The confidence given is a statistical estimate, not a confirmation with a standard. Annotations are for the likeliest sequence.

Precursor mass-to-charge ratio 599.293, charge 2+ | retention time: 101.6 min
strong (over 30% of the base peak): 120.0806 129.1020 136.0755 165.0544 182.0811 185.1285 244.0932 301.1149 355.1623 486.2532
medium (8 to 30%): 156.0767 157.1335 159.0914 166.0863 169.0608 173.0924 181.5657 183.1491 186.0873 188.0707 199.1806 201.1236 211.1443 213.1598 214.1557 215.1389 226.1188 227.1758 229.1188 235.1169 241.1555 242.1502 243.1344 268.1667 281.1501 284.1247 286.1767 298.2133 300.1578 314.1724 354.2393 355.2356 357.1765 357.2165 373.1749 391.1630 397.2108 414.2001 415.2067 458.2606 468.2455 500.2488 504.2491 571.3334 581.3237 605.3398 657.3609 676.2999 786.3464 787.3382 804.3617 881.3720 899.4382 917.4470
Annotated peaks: y1 (182.0811); y2 (281.1501); b2 (186.0873); b3 (301.1149); b4 (414.2001); b6 (676.2999); b7 (804.3617); b8 (917.4470); b2-NH3 (169.0608); b7-H2O (786.3464); b7-NH3 (787.3382); b8-H2O (899.4382); int. QDL (357.1765); int. FDQ (391.1630); int. QDLF (504.2491); immonium F (120.0806); immonium Y (136.0755)
Assignment: GQDLFDQIVY
Confidence in the match: firm, 99%
Modifications: none; Elemental formula: C55H80N12O18; Theoretical neutral mass: 1196.5714 Da; Share of listed intensity explained: 34%; Cleavages seen: 7 of 9; Species: Homo sapiens; Observed mass: 1196.571 Da; Cleavage: one end was not made by the enzyme; Order not fixed by the main ion series: G1-Q2, F5-D6

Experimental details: The sample comes from Homo sapiens. Proteolytic enzyme: chymotrypsin. Note that the data were acquired on Orbitrap Eclipse with HCD fragmentation.